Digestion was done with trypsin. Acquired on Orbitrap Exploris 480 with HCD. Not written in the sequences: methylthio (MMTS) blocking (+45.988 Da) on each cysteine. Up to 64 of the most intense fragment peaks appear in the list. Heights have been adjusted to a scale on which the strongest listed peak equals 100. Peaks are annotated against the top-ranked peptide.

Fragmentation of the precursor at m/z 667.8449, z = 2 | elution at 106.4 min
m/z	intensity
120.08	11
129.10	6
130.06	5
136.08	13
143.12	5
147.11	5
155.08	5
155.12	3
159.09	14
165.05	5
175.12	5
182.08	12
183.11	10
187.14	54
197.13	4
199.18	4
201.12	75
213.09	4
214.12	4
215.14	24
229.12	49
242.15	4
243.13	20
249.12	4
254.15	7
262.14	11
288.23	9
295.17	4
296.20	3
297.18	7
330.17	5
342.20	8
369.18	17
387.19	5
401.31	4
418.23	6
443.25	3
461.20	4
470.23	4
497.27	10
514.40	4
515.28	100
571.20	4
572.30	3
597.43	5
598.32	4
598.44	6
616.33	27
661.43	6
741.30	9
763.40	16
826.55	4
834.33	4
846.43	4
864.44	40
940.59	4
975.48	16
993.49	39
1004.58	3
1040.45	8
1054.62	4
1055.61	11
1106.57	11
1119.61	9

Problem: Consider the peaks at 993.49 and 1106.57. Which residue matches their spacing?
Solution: The spacing comes out at 113.08. That corresponds to leucine or isoleucine (L/I), residue mass 113.08.

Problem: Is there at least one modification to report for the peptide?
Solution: Yes, report deamidation on N1.

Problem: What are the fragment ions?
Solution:
y1 +K 147.11
y2 +D 262.14
y4 +GV 418.23
y5 +P 515.28
y6 +T 616.33
y7 +F 763.40
y8 +T 864.44
y9 +E 993.49
y10 +I 1106.57
b2 +N(deam)L 229.12
b3 +I 342.20
b5 +ET 572.30
y1-H2O 129.10
y5-H2O 497.27
y6-H2O 598.32
y8-H2O 846.43
y9-H2O 975.48
a2 201.12
internal PG 155.08
internal IE-CO 215.14
internal IE 243.13
internal TF 249.12
internal PGV 254.15
internal PGVD 369.18
immonium F 120.08

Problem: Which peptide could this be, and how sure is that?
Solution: N(deam)LIETFTPGVDK
How sure: high, 98%

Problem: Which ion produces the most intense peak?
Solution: For m/z 515.28, the assignment is y5: the last 5 residues (PGVDK), charge 1+.

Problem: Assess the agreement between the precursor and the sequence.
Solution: Expected m/z 667.8456; deviation -1.0 ppm.

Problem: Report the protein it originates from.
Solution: Plasma membrane ATPase (AXG93_1731s1010, A0A176VW81), residues 514 to 525; it is shared, with other genes numbering 2.